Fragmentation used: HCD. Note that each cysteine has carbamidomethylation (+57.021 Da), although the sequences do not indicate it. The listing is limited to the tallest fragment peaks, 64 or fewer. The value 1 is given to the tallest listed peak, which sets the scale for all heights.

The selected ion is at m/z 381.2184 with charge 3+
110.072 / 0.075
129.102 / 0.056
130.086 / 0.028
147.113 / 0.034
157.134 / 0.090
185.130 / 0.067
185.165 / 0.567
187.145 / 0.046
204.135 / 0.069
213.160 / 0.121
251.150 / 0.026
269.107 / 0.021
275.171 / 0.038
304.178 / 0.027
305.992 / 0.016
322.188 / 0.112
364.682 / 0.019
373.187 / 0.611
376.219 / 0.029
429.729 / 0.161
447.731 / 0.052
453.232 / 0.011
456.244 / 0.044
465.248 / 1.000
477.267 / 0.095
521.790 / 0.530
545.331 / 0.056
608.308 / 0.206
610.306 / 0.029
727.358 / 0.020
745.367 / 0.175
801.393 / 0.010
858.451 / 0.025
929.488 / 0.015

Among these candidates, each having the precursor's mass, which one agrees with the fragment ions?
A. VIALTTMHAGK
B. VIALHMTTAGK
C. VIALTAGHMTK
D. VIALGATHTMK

Candidate B. Counting the matched b and y ions gives 11 for A, 14 for B, 9 for C and 9 for D.

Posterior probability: 99%
Peak assignments:
- 147.113: y1+
- 204.135: y2+
- 275.171: y3+
- 376.219: y4+
- 477.267: y5+
- 608.308: y6+
- 745.367: y7+
- 373.187: y7++
- 858.451: y8+
- 429.729: y8++
- 929.488: y9+
- 465.248: y9++
- 521.790: y10++
- 213.160: b2+
- 129.102: y1-H2O+
- 130.086: y1-NH3+
- 727.358: y7-H2O+
- 456.244: y9-H2O++
- 185.165: a2+
- 157.134: internal IA-CO
- 185.130: internal IA
- 251.150: internal LH
- 269.107: internal HM
- 322.188: internal ALH
- 110.072: Imm-H